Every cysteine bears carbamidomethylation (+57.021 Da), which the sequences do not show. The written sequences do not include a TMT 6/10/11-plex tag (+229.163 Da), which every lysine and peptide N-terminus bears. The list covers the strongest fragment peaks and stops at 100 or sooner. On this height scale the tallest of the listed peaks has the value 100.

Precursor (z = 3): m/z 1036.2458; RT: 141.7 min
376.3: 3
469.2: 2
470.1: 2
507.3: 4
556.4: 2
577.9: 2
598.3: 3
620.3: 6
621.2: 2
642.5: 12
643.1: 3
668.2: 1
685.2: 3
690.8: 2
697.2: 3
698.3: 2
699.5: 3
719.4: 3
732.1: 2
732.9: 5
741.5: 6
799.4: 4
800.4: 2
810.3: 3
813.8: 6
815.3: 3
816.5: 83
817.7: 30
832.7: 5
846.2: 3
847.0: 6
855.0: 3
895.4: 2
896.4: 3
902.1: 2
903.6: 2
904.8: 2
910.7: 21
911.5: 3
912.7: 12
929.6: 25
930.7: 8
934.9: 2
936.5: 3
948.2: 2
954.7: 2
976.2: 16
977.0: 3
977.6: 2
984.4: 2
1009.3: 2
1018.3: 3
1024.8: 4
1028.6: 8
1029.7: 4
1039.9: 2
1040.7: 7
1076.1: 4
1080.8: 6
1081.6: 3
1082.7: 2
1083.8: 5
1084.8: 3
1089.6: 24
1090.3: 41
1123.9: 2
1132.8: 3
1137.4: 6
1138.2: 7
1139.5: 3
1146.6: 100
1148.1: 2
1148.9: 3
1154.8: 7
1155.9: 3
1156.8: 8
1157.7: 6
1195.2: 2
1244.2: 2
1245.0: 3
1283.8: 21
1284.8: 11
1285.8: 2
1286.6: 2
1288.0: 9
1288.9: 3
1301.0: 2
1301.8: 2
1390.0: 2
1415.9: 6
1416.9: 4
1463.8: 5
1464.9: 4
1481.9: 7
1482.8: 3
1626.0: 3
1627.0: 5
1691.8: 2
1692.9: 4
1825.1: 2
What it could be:
1. VLNENHFAEPTPIQMQVIPVLMK (99%)
Calculated monoisotopic mass: 3105.7125 Da | Matched intensity: 67% | Bond coverage: 14 of 22 | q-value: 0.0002 | Organism: Paratrimastix pyriformis | Order taken from the database: V1-N3, E4-H6, A8-E9, P10-T11, P12-I13, P19-V20
Assigned peaks:
  376.3 y1
  507.3 y2
  556.4 b3
  620.3 y3
  621.2 y3+i
  642.5 b9(2+)
  741.5 b11(2+)
  813.8 y12(2+)
  816.5 y5
  817.7 y5+i
  910.7 b14(2+)
  912.7 y14(2+) or y6-NH3
  929.6 y6
  930.7 y6+i
  936.5 b6
  976.2 b15(2+)
  1028.6 y7
  1029.7 y7+i
  1083.8 b7
  1084.8 b7+i
  1089.6 b17(2+)
  1146.6 b18(2+)
  1156.8 y8
  1157.7 y8+i
  1244.2 b20(2+)
  1283.8 b9
  1284.8 b9+i
  1288.0 y9
  1288.9 y9+i
  1415.9 y10
  1416.9 y10+i
  1481.9 b11
  1482.8 b11+i
  1626.0 y12

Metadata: The biological source of the sample is Paratrimastix pyriformis. The sample: material: cells; tmt channels: differential centrifugation subcellular fractions (LOPIT). enzyme=trypsin. Instrument and fragmentation method: Orbitrap Fusion, CID. Fragment m/z values are accurate only to about 0.5.